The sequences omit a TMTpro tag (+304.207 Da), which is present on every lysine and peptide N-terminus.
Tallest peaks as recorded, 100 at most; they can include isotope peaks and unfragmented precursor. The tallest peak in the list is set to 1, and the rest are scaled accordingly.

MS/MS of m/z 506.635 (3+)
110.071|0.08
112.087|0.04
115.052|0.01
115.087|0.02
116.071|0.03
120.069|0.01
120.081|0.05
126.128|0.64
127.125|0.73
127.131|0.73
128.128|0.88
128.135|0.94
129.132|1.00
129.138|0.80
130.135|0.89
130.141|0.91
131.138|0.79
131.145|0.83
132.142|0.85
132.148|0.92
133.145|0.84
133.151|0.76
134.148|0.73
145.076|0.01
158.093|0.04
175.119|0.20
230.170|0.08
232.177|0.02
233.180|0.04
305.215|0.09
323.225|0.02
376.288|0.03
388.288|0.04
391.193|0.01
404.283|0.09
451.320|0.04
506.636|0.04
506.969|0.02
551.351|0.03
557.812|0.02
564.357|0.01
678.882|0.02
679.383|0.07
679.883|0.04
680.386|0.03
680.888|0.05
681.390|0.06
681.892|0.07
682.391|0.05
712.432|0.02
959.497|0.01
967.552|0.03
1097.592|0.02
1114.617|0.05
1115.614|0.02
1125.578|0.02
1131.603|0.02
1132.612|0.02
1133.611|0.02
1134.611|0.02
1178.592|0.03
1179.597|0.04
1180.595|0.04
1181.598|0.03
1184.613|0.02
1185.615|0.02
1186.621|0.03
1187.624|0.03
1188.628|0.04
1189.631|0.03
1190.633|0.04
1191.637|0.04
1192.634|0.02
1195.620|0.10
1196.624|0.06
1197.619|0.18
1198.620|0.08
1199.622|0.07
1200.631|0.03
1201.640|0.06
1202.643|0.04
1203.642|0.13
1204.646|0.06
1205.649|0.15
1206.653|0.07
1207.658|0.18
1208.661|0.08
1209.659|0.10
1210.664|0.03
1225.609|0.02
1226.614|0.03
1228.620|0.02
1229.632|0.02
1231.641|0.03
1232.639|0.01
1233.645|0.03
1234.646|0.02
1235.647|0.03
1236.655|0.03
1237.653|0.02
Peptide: VFSGKSER (near certain)
Modifications: only the fixed ones | Molecular formula: C55[13C]14H114N14[15N]4O19 | Monoisotopic mass: 1516.8859 Da | Source protein: Heterogeneous nuclear ribonucleoprotein L (HNRNPL, P14866) | Taxon: Homo sapiens
Fragment assignments: 175.119 = y1, 391.193 = y3, 967.552 = y6, 1114.617 = y7, 557.812 = y7(2+), 404.283 = b1, 551.351 = b2, 564.357 = b5(2+), 158.093 = y1-NH3, 1097.592 = y7-NH3, 376.288 = a1, 506.636 = precursor(3+), 112.087 = immonium R-NH3, 120.081 = immonium F, 305.215 = cleaved tag, 126.128 = tag reporter, 127.125 = tag reporter, 127.131 = tag reporter, 128.128 = tag reporter, 128.135 = tag reporter, 129.132 = tag reporter, 129.138 = tag reporter, 130.135 = tag reporter, 130.141 = tag reporter, 131.138 = tag reporter, 131.145 = tag reporter, 132.142 = tag reporter, 132.148 = tag reporter, 133.145 = tag reporter, 133.151 = tag reporter, 134.148 = tag reporter, 506.969 = precursor(3+) M+1, 1115.614 = y7 M+1

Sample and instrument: The sample originates from Homo sapiens. Experimental condition: strain: LNCaP; material: nuclear lysate. Proteolysis: trypsin. For these measurements the instrument was Orbitrap Exploris 480 and fragmentation was done by HCD.